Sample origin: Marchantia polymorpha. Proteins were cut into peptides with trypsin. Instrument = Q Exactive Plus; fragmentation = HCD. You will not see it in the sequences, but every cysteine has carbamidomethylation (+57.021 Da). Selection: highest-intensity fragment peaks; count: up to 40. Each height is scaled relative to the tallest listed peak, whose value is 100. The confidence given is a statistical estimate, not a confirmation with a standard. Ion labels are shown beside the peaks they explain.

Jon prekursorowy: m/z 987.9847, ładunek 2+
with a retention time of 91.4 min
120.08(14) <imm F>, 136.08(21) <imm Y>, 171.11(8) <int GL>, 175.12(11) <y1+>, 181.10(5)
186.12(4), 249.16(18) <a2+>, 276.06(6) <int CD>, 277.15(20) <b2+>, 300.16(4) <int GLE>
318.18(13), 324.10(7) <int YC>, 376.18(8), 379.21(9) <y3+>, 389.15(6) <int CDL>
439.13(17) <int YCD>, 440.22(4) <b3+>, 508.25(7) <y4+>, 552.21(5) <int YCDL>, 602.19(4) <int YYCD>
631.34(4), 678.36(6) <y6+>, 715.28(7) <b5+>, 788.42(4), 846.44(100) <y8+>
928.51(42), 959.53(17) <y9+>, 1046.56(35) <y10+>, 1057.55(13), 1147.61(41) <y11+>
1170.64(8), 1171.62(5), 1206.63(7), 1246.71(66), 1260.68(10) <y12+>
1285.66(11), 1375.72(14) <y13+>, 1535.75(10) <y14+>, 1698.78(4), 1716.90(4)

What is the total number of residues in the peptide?
Its length is 17 residues.

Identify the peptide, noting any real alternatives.
1) LYYCDLTSLPAGLEGFR: 0.99

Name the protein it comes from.
Prolyl endopeptidase (Mp_7g08530, A0AAF6BXG0), residues 372 to 388; the same sequence is also encoded elsewhere (other genes: 1).